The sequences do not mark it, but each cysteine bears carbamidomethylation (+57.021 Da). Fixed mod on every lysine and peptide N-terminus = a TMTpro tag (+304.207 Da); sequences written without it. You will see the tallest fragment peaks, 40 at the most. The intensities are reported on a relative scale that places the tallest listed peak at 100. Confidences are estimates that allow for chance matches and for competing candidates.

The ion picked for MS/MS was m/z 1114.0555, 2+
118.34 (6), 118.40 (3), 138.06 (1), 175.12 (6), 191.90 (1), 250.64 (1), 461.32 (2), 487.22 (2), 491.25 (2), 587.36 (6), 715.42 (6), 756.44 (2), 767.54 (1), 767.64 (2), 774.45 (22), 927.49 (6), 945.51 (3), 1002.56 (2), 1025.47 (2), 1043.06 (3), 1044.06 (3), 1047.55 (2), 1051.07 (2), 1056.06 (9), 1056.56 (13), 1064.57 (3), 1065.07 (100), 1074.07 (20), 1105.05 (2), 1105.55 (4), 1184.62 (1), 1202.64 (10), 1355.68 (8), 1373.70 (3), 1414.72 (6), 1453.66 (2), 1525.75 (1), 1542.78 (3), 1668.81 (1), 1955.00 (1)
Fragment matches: 175.12 -> y1, 774.45 -> y8, 1002.56 -> y10, 1202.64 -> y12, 1414.72 -> y14, 1542.78 -> y15, 461.32 -> b1, 1025.47 -> b6, 1453.66 -> b10, 756.44 -> y8-H2O, 1184.62 -> y12-H2O, 1525.75 -> y15-NH3, 1668.81 -> y17-H3PO4, 587.36 -> b3-H3PO4, 715.42 -> b4-H3PO4, 927.49 -> b6-H3PO4, 1355.68 -> b10-H3PO4, 1065.07 -> parent-H3PO4(2+), 1105.05 -> parent-H2O(2+), 1105.55 -> parent-NH3(2+)
Peptide matches:
  RGS[+79.9663]QPDAELDGAGTSLLR, 0.90
Formula: C83[13C]7H153N26[15N]2O35P; Theoretical neutral mass: 2226.0966 Da; Precursor error: -0.1 ppm; Explained intensity: 70%; From protein: Proline-rich transmembrane protein 3 (Prrt3, Q6PE13); Neutral mass: 2226.096 Da

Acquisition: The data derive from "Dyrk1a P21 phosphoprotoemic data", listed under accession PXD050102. Organism of origin: Mus musculus. Experimental condition: material: whole brain; time: postnatal day 21; extract: phosphopeptide immunoaffinity enrichment. Protease for the digest: trypsin. Mass spectrometer: Orbitrap Fusion. Fragmentation method: HCD.